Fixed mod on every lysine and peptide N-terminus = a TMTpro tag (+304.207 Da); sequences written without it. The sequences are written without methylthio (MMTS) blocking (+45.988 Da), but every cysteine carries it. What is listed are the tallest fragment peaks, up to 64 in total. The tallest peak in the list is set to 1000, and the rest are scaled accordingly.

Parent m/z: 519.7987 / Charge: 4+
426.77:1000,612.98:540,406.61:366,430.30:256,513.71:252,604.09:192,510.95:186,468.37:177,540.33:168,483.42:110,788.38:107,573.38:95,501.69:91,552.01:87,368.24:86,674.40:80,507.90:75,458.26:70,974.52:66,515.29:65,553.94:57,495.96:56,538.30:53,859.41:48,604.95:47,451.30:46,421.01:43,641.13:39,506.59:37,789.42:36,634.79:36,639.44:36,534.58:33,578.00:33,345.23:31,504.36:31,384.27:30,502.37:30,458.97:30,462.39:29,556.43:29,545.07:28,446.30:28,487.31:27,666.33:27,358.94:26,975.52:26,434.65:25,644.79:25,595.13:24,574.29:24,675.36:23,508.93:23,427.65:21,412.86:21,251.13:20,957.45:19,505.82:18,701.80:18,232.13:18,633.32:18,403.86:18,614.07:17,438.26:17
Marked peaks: y2 +GR at 232.13, y3 +I at 345.23, y4 +L at 458.26, y5 +D at 573.38, y6 +T at 674.40, y7 +N at 788.38, y8 +A at 859.41, y8(2+) at 430.30, y9 +D at 974.52, y11(2+) +LH at 612.98, b2(2+) +KD at 426.77, b3(2+) +L at 483.42, b4(2+) +H at 552.01, b7(3+) +DAN at 468.37, b9(3+) +TD at 540.33, y5 M+1 at 574.29, y6 M+1 at 675.36, y7 M+1 at 789.42, y9 M+1 at 975.52
Match: KDLHDANTDLIGR
Match confidence: confident, 99%
Close rivals: nothing close
PTMs: only the fixed ones
Chemical formula: C77[13C]14H152N22[15N]4O28
Monoisotopic mass: 2075.1620 Da
Cleavages seen: 10 of 12
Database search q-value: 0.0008
From protein: Monocarboxylate transporter 1 (SLC16A1, P53985)
Position in protein: 224-236
Protein's organism: Homo sapiens
Neutral mass: 2075.166 Da

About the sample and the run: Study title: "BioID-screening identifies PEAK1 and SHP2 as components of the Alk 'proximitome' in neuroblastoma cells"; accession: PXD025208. The origin of the sample is Homo sapiens. Conditions of this sample: strain: neuroblastoma cell line expressing inducible ALK-BirA*; material: cells; extract: streptavidin pull-down of biotinylated proteins. Protease for the digest: trypsin. The measurements used Orbitrap Fusion Lumos as the mass spectrometer and CID for fragmentation. Fragment tolerance: 0.5 m/z.